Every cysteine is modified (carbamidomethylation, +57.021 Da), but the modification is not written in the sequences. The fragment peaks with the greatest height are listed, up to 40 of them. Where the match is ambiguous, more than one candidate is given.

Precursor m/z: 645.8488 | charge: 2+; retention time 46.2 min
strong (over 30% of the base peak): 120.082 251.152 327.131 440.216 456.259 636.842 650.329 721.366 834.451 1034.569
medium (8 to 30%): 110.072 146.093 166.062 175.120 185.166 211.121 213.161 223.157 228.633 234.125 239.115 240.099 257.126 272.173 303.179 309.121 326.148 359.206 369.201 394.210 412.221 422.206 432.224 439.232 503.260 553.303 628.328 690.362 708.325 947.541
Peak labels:
175.120: y1 +R
303.179: y2 +Q
432.224: y3 +E
503.260: y4 +A
650.329: y5 +F
721.366: y6 +A
834.451: y7 +L
947.541: y8 +L
1034.569: y9 +S
257.126: b2 +QQ
239.115: b2-H2O
240.099: b2-NH3
326.148: b3-H2O
327.131: b3-NH3
439.232: b4-H2O
440.216: b4-NH3
553.303: b5-NH3
636.842: prec-H2O²⁺
120.082: imm(F)
Best match: QQSLLAFAEQR
P(correct): 0.99
Modifications: none; Molecular formula: C56H91N17O18; Calculated mass: 1289.6728 Da; Error: +7.9 ppm; Intensity explained: 60%; Bonds covered: 9 of 10; Protein's organism: Homo sapiens; Order not shown by the fragments: none

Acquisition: Biological source: Homo sapiens. Fragmentation by HCD.